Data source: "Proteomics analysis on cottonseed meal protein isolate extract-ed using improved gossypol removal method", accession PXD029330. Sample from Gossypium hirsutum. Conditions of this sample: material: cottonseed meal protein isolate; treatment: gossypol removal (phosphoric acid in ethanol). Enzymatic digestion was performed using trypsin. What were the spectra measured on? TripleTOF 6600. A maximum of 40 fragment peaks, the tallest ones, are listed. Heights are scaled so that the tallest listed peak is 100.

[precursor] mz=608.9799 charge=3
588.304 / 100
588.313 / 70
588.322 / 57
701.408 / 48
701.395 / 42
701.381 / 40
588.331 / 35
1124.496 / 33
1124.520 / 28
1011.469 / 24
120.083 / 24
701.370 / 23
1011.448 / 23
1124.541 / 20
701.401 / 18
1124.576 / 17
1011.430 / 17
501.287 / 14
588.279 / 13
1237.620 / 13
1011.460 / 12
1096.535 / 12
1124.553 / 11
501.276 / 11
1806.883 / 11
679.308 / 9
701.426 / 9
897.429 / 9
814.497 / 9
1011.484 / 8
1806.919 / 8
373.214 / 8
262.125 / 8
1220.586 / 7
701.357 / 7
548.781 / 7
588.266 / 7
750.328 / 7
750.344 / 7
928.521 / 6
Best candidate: GKGSEGYAFNLLSQTPR
Chance of being right: 0.99
PTMs: none; Formula: C80H125N23O26; Calculated monoisotopic mass: 1823.9166 Da; Error: +0.7 ppm; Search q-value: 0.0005; Neutral mass: 1823.918 Da; Residues the ladder does not order: G1-Y7, T15-R17
Peak identities: 373.214 y3 | 501.276 y4 | 588.313 y5 | 701.395 y6 | 928.521 y8 | 679.308 b7 | 750.344 b8 | 1011.448 b10 | 1124.541 b11 | 1237.620 b12 | 1220.586 b12-NH3 | 120.083 imm(F)